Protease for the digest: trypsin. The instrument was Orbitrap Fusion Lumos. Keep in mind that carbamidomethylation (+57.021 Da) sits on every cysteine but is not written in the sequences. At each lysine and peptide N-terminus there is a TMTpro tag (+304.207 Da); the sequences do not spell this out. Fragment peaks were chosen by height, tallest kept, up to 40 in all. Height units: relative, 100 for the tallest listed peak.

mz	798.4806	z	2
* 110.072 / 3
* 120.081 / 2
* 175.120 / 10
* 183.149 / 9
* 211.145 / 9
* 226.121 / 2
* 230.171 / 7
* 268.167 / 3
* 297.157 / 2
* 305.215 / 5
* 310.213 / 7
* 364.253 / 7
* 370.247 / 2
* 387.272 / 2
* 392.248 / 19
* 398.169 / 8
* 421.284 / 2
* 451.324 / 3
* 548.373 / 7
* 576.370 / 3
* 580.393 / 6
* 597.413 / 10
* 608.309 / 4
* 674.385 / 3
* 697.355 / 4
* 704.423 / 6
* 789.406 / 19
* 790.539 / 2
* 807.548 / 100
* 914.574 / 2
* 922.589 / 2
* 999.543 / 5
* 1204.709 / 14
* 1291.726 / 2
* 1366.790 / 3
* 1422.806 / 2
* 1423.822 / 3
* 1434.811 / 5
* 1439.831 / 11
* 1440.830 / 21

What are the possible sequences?
* SPGQDPIPIVLR | secure

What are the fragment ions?
807.55  y7
789.41  b5
392.25  b1
1204.71  y11
175.12  y1
597.41  y5
211.15  internal PI
183.15  internal PI-CO
398.17  internal PGQD
364.25  a1
310.21  internal PIV
580.39  y5-NH3
305.22  whole tag
999.54  b7
608.31  internal PGQDPI
674.39  b4
387.27  y3
1291.73  b10-NH3
370.25  y3-NH3
421.28  internal PIPI
922.59  y8